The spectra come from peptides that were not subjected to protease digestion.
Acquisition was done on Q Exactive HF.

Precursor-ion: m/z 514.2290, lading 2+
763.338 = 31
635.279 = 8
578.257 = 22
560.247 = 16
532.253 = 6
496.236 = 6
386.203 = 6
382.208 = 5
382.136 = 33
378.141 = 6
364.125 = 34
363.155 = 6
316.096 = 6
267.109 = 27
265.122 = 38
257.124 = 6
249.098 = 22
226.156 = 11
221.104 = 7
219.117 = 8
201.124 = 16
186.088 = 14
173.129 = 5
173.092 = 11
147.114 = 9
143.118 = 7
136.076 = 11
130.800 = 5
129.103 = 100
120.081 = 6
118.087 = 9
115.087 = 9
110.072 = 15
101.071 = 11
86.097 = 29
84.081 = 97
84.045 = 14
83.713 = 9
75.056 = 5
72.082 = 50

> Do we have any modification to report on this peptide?
Yes, it carries oxidation on M8.

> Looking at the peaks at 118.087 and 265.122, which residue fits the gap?
Measured gap 147.035 versus residue mass 147.035: a match to methionine (M) with oxidation.

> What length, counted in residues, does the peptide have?
Length: 9 residues.

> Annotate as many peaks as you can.
imm V	72.082
imm E-H2O	84.045
imm Q	101.071
imm H	110.072
y1	118.087
internal GQ	186.088
y2-CH4SO	201.124
b2-H2O	249.098
y2	265.122
b2	267.109
b3-H2O	364.125
b3	382.136
internal PVGQ	382.208
y4-CH4SO	386.203
b5-H2O	560.247
b5	578.257
b6	635.279
b7	763.338

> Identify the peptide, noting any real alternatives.
EHDPVGQM[Oxidation]V
Reliability: 0.99

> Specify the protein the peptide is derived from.
Exportin-2 (CSE1L, P55060), residues 913 to 921.

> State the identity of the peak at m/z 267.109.
The ion b2 gives the peak at m/z 267.109; it corresponds to the first 2 residues (EH), charge 1+.